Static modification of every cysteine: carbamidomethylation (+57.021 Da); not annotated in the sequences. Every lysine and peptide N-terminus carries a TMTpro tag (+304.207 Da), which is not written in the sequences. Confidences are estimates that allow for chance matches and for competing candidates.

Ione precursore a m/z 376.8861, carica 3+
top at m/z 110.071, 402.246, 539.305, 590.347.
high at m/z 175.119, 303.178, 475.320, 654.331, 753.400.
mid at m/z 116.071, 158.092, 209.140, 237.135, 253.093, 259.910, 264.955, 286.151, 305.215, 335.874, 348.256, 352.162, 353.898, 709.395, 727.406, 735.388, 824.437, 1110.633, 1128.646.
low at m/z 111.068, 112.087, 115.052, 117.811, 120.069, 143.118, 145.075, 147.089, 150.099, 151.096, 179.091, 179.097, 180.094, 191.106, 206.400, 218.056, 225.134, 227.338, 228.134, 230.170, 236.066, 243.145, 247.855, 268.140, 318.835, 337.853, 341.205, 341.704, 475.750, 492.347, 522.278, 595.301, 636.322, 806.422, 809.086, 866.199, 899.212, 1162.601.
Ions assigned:
175.119 y1 +R
303.178 y2 +Q
402.246 y3 +V
539.305 y4 +H
654.331 y5 +D
753.400 y6 +V
475.320 b2 +AV
590.347 b3 +D
727.406 b4 +H
158.092 y1-NH3
286.151 y2-NH3
522.278 y4-NH3
636.322 y5-H2O
735.388 y6-H2O
709.395 b4-H2O
348.256 a1
1128.646 precursor
209.140 internal HV-CO
228.134 internal VQ
237.135 internal HV
253.093 internal DH
352.162 internal VDH
110.071 imm(H)
112.087 imm(R-NH3)
305.215 intact tag
Proposed peptide: AVDHVQR
Confidence in the match: 99%
Elemental formula: C42[13C]7H82N14[15N]2O14
Monoisotopic mass: 1127.6372 Da
Share of listed intensity explained: 80%
Bond coverage: 6 of 6
Source protein: Tetraspanin (Tspan7, A0A9K3Y7X8)
Residues: 140-146
Taxon: Rattus norvegicus
Measured neutral mass: 1127.636 Da
Order not shown by the fragments: none

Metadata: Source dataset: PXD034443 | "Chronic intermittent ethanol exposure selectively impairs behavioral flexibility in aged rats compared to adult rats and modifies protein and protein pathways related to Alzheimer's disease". The sample under study is from Rattus norvegicus. Experimental condition: material: hippocampus; time: young adult (8 weeks old at start); tmt mix: ethanol gavage and water gavage rats; fraction: 16. Proteins were proteolysed with trypsin. The experiment used Q Exactive HF as its mass spectrometer.